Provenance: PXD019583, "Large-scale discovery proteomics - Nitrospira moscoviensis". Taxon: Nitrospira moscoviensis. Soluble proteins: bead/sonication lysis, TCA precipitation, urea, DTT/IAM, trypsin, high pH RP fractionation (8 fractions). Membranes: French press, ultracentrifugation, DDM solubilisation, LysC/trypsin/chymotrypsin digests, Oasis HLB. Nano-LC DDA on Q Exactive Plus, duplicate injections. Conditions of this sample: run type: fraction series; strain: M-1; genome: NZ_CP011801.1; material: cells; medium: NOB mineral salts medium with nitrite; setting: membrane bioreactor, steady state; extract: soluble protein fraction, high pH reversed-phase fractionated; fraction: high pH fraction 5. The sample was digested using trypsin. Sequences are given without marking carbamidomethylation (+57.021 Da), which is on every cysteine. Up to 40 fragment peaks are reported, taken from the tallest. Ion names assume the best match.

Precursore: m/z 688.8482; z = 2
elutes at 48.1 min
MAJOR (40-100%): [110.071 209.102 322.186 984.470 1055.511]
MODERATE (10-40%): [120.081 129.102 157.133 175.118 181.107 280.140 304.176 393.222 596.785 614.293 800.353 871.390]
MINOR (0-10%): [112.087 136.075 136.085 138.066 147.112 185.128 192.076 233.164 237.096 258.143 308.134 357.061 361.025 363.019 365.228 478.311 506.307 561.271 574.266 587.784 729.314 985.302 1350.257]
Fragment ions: 175.118 -> y1 +R; 614.293 -> y4 +YFE; 729.314 -> y5 +D; 800.353 -> y6 +A; 871.390 -> y7 +A; 984.470 -> y8 +L; 1055.511 -> y9 +A; 596.785 -> y10++ +H; 185.128 -> b2 +LA; 322.186 -> b3 +H; 393.222 -> b4 +A; 506.307 -> b5 +L; 587.784 -> y10-H2O++; 304.176 -> b3-H2O; 157.133 -> a2; 365.228 -> a4; 478.311 -> a5; 181.107 -> AH-CO internal; 209.102 -> AH internal; 280.140 -> AHA internal; 110.071 -> immonium H; 112.087 -> immonium R-NH3; 120.081 -> immonium F; 136.075 -> immonium Y
Assignment: LAHALAADYFER
P(correct): 99%
Close rivals: -
Chemical formula: C63H93N17O18; Theoretical neutral mass: 1375.6884 Da; Precursor error: -4.8 ppm; Explained intensity: 86%; Cleavages seen: 8 of 11; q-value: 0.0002; Neutral mass: 1375.682 Da; Residues the ladder does not order: L1-A2, Y9-E11